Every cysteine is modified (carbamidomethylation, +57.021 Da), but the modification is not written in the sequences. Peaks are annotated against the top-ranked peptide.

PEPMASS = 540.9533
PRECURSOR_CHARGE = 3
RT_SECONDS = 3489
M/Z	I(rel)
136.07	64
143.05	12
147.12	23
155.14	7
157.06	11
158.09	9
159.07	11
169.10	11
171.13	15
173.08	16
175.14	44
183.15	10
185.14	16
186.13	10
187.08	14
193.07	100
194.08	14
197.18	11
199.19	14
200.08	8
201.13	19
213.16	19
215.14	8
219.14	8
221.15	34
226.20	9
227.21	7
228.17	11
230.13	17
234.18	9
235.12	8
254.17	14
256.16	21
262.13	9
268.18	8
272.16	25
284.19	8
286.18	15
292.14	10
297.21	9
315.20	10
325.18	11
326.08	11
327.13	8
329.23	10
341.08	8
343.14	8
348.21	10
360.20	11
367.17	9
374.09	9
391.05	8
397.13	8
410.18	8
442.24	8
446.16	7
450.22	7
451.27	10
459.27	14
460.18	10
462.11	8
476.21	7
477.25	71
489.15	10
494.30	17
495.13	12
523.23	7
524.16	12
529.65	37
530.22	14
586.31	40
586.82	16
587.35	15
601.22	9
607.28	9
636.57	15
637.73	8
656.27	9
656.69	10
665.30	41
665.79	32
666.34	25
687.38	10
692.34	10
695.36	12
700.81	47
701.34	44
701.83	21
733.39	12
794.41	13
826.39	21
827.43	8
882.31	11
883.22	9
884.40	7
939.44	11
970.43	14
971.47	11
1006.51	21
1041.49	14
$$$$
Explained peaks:
m/z 175.14: y1
m/z 360.20: y3
m/z 459.27: y4
m/z 687.38: y6
m/z 494.30: y9^2+
m/z 529.65: y10^2+
m/z 586.31: y11^2+
m/z 665.30: y13^2+
m/z 700.81: y14^2+
m/z 221.15: b2
m/z 292.14: b3
m/z 450.22: b5
m/z 193.07: a2
m/z 136.07: immonium Y
Suggested sequence: GYAGTLASGRVEVGQR
Assignment confidence: 0.99
Modified residues: none
Calculated monoisotopic mass: 1619.8380 Da
Mass error: +0.1 ppm
Backbone bonds with an ion: 9 of 15
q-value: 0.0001
Protein match: Sulfate adenylyltransferase subunit 1 (cysN, Q8X7X7)
Residues: 262-277
Species: Escherichia coli
Precursor neutral mass: 1619.838 Da
Residues the ladder does not order: G1-Y2, G4-T5, S8-R10, V11-E12, G14-Q15

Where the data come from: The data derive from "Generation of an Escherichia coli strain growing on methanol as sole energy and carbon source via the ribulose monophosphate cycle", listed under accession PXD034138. Derived from Escherichia coli. Sample details: material: cells. Protein cleavage by trypsin. The data come from Orbitrap Fusion Lumos. Fragment masses are of low resolution, good to about 0.5 m/z.